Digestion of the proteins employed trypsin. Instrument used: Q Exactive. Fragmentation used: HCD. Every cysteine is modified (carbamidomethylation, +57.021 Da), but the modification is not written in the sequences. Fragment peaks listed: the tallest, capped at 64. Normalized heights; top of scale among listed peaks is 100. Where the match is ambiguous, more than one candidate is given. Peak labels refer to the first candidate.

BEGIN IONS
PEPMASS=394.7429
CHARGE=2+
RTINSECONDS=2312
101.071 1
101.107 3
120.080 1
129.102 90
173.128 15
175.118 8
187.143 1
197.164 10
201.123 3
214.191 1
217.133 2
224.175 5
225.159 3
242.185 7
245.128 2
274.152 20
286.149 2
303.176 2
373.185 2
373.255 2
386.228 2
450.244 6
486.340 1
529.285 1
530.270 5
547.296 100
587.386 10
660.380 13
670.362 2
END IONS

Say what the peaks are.
- 175.118: y(1) +R
- 303.176: y(3) +AG
- 450.244: y(4) +F
- 547.296: y(5) +P
- 274.152: y(5)²⁺
- 660.380: y(6) +L
- 242.185: b(2) +KL
- 286.149: y(3)-NH3
- 530.270: y(5)-NH3
- 224.175: b(2)-H2O
- 225.159: b(2)-NH3
- 101.107: a(1)
- 214.191: a(2)
- 386.228: prec-NH3²⁺
- 217.133: internal PF-CO
- 245.128: internal PF
- 373.185: internal PFAG
- 120.080: Imm-F

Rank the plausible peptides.
KLPFAGR, 99%

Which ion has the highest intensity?
For m/z 547.296, the assignment is y(5): the last 5 residues (PFAGR), charge 1+.

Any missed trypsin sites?
1; cleavage was missed after K1.

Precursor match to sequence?
Since the calculated m/z is 394.7425, the error works out to +1.0 ppm.

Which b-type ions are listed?
b2.